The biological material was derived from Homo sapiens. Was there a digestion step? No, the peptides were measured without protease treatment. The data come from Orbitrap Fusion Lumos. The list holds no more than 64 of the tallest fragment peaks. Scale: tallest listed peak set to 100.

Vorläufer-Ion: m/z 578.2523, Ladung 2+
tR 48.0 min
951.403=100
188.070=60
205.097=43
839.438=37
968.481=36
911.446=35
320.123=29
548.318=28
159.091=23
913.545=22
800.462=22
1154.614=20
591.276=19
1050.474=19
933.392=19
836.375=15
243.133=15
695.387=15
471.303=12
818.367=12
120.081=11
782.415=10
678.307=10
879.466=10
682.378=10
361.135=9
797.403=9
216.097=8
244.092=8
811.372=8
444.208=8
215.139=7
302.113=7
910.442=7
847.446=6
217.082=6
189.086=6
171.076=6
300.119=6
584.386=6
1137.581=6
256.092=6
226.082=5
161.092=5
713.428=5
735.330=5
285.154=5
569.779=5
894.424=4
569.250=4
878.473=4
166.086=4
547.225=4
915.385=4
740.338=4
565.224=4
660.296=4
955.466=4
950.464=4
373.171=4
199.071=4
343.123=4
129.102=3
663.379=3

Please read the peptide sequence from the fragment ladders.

The precursor ion (m/z 578.2523, charge 2+) has a neutral mass of 1154.490 Da.

y ions, from the C-terminus, starting at water plus a proton (19.018):
y1 205.097: +186.079 = W
y2 320.123: +115.026 = D
y(n) 565.224: +245.101 = a gap that may be M + N (this step gives no order)
Remaining mass between the last y ion and MH+: 590.27 = residues left unassigned

Starting from a proton (1.007), the b series reads from the N-terminus:
b(n) 373.171: +372.164 = possibly W + W
b(n) 444.208: +71.037 = A
b(n) 591.276: +147.068 = F
b(n) 678.307: +87.031 = S
b(n) 735.330: +57.023 = G
b(n) 836.375: +101.045 = T
b(n) 951.403: +115.028 = D
MH+ less water exceeds the last b ion by 186.08, corresponding to W

That gives [372.164 Da]AFSGTDW; these steps do not settle the rest.

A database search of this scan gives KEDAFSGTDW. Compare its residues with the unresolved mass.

KED accounts for the 372.164 gap (calc. 372.164).
The peptide's calculated mass is 1154.488 Da.

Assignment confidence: 99%
Peaks accounted for: 120.081 = F immonium | 159.091 = W immonium | 205.097 = y1+ | 302.113 = y2-H2O+ | 320.123 = y2+ | 361.135 = int SGTD | 373.171 = b3+ | 444.208 = b4+ | 565.224 = y5+ | 569.250 = p-H2O++ | 591.276 = b5+ | 660.296 = b6-H2O+ | 678.307 = b6+ | 735.330 = b7+ | 818.367 = b8-H2O+ | 836.375 = b8+ | 933.392 = b9-H2O+ | 951.403 = b9+